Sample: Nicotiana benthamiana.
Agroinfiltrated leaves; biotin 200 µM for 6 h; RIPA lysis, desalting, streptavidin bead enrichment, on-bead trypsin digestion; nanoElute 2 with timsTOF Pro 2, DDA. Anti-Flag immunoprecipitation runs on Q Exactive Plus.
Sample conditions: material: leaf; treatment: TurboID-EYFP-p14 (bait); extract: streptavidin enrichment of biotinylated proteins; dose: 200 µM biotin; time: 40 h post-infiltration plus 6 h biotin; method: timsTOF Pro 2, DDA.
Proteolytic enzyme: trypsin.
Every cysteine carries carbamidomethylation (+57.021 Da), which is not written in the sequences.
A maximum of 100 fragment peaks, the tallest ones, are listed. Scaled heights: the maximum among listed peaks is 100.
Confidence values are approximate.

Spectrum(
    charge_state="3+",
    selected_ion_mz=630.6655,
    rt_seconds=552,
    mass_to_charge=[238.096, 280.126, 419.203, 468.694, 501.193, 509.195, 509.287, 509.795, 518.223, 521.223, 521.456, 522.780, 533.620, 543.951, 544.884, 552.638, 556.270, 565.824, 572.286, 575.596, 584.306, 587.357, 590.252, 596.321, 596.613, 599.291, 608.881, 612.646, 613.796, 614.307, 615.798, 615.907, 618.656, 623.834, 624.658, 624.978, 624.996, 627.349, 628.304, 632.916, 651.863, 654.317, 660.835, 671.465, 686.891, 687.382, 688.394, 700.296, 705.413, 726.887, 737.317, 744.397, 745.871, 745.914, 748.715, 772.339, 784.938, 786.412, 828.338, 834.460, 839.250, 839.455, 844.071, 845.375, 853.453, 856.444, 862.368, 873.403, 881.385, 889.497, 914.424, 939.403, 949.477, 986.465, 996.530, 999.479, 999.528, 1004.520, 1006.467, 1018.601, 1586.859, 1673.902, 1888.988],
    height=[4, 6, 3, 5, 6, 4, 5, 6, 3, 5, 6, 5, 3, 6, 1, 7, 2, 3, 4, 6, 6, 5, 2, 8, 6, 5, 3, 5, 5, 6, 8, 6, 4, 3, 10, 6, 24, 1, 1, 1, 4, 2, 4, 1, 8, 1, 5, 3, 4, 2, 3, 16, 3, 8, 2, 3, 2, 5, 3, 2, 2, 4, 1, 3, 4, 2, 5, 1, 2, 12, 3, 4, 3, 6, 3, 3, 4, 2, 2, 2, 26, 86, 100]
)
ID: SESVDAQGVKPSESTIKK
Match probability: 0.90
Could also be: none
Monoisotopic mass: 1888.9742 Da | Precursor mass error: +0.3 ppm | Bonds covered: 8 of 17 | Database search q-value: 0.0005 | Precursor neutral mass: 1888.975 Da | Residues the ladder does not order: S1-E2, A6-Q7, G8-V9, P11-S12, E13-K18
Peak labels: y16 (1673.902); y15 (1586.859); precursor-NH3 3+ (624.996); y14 2+ (744.397); y8 (889.497); precursor-H2O 3+ (624.658); y13 2+ (686.891); y6-NH3 (688.394); y11 2+ (587.357); y6 (705.413); y15-H2O 2+ (784.938); b9 (873.403)